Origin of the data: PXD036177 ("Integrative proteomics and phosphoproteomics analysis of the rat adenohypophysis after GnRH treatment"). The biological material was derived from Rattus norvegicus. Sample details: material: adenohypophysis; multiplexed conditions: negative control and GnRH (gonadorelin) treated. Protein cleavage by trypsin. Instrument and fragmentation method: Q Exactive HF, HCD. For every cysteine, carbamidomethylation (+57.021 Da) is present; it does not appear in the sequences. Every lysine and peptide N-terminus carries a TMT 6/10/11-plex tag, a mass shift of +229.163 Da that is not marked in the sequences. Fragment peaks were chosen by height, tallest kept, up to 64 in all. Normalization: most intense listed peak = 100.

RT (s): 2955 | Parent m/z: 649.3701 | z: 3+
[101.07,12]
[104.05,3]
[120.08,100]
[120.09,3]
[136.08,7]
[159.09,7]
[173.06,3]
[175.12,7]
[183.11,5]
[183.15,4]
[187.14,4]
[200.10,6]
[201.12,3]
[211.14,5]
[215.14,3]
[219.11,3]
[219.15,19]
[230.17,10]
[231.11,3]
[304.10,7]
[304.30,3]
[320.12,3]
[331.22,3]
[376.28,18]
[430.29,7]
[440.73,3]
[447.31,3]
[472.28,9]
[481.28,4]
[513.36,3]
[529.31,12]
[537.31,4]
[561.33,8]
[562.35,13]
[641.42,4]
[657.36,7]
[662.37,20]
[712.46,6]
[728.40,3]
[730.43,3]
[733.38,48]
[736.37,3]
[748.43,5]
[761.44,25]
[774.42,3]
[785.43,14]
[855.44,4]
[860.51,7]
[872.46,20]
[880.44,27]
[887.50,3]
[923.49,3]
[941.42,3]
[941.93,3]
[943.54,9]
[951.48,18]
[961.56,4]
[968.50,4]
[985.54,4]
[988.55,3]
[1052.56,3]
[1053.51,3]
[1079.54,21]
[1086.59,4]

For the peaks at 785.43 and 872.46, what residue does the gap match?
Peak-to-peak difference 87.03; matches serine (S), residue mass 87.03.

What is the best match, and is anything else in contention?
1. IGFDVVTLSGAQGPLSR (very strong, 99%)

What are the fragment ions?
immonium F at 120.08, b5 at 761.44, b4 at 662.37, y9 at 872.46, y8 at 785.43, y5 at 529.31, immonium Q at 101.07, cleaved tag at 230.17, b7-18 at 943.54, y4 at 472.28, b6 at 860.51, y1 at 175.12, y6 at 657.36, internal-AQ at 200.10, internal-VT-18 at 183.11, internal-PL at 211.14, y11 at 1086.59, y10-17 at 968.50, b7 at 961.56, y9-17 at 855.44, internal-TL-28 at 187.14, y10 at 985.54, internal-PL-28 at 183.15, y7 at 728.40, internal-TL at 215.14, internal-VT at 201.12, internal-GFD at 320.12

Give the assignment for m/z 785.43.
That peak, m/z 785.43, is y8: the last 8 residues (GAQGPLSR), charge 1+.

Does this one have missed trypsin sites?
No site was missed.

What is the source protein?
Nucleoside-triphosphatase, cancer-related (Ntpcr, A0A8I6GIM3), residues 109 to 125.

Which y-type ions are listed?
y1, y4, y5, y6, y7, y8, y9, y10 and y11.